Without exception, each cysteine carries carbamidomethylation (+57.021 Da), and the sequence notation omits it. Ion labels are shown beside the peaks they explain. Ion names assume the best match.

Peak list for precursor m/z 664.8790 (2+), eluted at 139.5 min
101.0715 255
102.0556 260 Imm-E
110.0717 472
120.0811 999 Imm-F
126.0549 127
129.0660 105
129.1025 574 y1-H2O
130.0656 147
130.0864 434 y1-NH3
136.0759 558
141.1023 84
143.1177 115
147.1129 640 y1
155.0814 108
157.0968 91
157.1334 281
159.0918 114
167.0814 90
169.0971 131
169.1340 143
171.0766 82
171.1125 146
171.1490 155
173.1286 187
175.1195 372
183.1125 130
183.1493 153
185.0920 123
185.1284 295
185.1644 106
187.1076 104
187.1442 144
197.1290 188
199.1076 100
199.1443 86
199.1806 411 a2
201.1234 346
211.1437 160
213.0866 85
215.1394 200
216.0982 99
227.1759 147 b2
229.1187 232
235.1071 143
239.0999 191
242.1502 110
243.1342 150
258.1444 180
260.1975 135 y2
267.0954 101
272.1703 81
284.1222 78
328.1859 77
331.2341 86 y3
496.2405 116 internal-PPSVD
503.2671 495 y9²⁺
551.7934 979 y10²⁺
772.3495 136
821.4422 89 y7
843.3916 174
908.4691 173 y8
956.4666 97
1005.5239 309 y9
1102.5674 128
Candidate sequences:
1) LLPPSVDFEALK, probability 0.99
Mods: none
Elemental formula: C63H101N13O18
Theoretical neutral mass: 1327.7388 Da
Bond coverage: 7 of 11

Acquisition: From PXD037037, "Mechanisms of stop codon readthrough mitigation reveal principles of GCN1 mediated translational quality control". Organisms in this study: Caenorhabditis elegans and Homo sapiens. Enzymatic digestion was performed using trypsin. Mass spectrometer Q Exactive HF, fragmentation HCD.